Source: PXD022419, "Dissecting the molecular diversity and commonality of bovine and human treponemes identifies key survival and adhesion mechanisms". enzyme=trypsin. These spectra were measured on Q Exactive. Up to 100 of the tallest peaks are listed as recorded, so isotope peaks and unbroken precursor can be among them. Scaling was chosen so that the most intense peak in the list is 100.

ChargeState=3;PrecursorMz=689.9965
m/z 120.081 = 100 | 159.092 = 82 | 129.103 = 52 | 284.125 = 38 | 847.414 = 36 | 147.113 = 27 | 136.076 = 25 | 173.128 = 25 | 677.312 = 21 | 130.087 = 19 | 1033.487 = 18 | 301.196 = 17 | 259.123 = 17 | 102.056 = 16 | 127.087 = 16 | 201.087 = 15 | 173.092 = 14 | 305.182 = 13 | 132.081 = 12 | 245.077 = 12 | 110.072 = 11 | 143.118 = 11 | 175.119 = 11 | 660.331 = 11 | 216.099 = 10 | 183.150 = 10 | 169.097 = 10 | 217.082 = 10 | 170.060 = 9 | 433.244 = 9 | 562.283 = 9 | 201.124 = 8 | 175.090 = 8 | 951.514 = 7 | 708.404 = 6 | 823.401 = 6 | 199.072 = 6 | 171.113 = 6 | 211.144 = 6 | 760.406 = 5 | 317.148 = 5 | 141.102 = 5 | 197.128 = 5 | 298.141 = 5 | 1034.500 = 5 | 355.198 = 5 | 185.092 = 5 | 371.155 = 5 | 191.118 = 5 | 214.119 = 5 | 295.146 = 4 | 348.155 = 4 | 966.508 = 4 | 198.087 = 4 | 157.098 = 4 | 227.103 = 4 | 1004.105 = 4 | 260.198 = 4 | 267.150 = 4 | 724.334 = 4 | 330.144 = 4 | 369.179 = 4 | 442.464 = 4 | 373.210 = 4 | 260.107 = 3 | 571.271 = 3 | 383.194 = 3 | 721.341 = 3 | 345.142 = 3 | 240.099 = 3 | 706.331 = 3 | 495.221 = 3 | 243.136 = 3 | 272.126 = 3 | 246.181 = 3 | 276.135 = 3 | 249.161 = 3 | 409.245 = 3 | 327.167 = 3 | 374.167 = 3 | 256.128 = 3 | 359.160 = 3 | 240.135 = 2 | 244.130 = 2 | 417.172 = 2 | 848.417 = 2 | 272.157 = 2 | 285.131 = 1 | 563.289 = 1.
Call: EAFFASPADVWGIDEQSAK [99%]
Calculated mass: 2066.9585 Da
Mass error: +4.4 ppm
Matched intensity: 65%
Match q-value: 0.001
Precursor neutral mass: 2066.968 Da
What each peak is: a1 (102.056); imm F (120.081); y1-H2O (129.103); y1-NH3 (130.087); internal PA-CO (141.102); internal GI-CO (143.118); y1 (147.113); internal SP-CO (157.098); imm W (159.092); internal PA (169.097); internal GI (171.113); a2 (173.092); internal SP (185.092); internal QS-H2O (198.087); b2 (201.087); y2-NH3 (201.124); internal QS (216.099); internal DE-CO (217.082); internal DE (245.077); internal ASP (256.128); internal FF-CO (267.150); internal PAD (284.125); internal PAD iso1 (285.131); internal FF (295.146); y3 (305.182); internal ASPA (327.167); b3-H2O (330.144); internal EQS (345.142); b3 (348.155); internal SPAD (371.155); internal PADV (383.194); y4 (433.244); b4 (495.221); y5 (562.283); y5 iso1 (563.289); y6 (677.312); y8 (847.414); y8 iso1 (848.417); y9 (1033.487)